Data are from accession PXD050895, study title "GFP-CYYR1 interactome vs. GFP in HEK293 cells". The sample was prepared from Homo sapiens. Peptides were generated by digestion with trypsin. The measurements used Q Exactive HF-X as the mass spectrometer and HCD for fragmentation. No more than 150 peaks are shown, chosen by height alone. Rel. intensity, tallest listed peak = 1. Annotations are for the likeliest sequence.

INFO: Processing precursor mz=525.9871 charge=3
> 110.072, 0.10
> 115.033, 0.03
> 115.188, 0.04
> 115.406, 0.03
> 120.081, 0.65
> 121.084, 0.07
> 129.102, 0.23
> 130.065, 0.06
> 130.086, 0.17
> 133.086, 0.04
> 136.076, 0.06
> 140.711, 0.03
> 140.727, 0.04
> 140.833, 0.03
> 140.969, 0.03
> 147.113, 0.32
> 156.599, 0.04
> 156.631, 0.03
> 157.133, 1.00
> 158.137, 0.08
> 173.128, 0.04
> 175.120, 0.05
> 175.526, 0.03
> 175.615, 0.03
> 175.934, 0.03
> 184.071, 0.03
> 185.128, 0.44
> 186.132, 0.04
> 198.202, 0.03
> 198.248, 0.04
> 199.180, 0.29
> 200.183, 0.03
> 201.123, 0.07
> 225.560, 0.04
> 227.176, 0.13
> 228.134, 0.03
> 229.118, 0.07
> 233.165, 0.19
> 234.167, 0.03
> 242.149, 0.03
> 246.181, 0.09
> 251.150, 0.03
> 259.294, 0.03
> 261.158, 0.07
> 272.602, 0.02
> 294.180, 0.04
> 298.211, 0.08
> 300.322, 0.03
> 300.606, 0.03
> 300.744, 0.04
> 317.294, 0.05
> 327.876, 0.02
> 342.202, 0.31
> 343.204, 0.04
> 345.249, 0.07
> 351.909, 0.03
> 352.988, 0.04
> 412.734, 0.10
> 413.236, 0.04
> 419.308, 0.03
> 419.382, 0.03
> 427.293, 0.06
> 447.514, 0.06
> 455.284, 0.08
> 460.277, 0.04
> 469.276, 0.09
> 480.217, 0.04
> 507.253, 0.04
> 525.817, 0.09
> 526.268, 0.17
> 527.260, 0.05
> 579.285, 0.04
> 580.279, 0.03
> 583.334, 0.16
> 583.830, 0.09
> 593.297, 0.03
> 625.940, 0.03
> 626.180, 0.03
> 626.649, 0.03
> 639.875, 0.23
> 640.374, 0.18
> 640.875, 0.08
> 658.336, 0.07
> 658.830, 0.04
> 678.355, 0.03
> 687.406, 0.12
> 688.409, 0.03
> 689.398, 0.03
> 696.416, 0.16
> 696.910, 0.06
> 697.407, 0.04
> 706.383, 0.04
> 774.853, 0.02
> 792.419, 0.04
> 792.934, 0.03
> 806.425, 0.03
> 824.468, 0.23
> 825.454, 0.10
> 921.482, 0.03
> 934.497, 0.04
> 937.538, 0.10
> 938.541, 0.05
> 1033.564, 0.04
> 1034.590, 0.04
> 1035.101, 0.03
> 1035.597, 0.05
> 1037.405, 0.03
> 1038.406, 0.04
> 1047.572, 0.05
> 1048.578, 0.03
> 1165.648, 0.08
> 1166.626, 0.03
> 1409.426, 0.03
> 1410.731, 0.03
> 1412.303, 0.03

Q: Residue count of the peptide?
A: Residues: 14.

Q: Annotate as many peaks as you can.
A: 147.113: y1 | 246.181: y2 | 345.249: y3 | 173.128: y3^2 | 460.277: y4 | 687.406: y6 | 824.468: y7 | 412.734: y7^2 | 937.538: y8 | 469.276: y8^2 | 1165.648: y10 | 583.334: y10^2 | 639.875: y11^2 | 696.416: y12^2 | 185.128: b2 | 298.211: b3 | 129.102: y1-18 | 130.086: y1-17 | 157.133: a2 | 199.180: internal LI-28 | 201.123: internal LD-28 | 227.176: internal LI | 228.134: internal NI | 229.118: internal LD | 251.150: internal IH | 342.202: internal ILD | 455.284: internal LILD | 480.217: internal HNID | 110.072: immonium H | 158.137: a2 isotope | 186.132: b2 isotope | 200.183: internal LI-28 isotope | 343.204: internal ILD isotope | 413.236: y7^2 isotope | 640.374: y11^2 isotope | 640.875: y11^2 2nd isotope | 688.409: y6 isotope | 938.541: y8 isotope

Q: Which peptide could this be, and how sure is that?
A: ALILDIIHNIDVVK [0.99]

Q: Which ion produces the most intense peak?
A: m/z 157.133 represents a2, namely the first 2 residues (AL), charge 1+, minus CO.

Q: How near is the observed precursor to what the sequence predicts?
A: By calculation the m/z is 525.9871, which means an error of -0.1 ppm.

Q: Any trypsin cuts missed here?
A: Missed cleavages: none.

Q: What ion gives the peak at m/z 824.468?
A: m/z 824.468 corresponds to y7, i.e. the last 7 residues (HNIDVVK), charge 1+.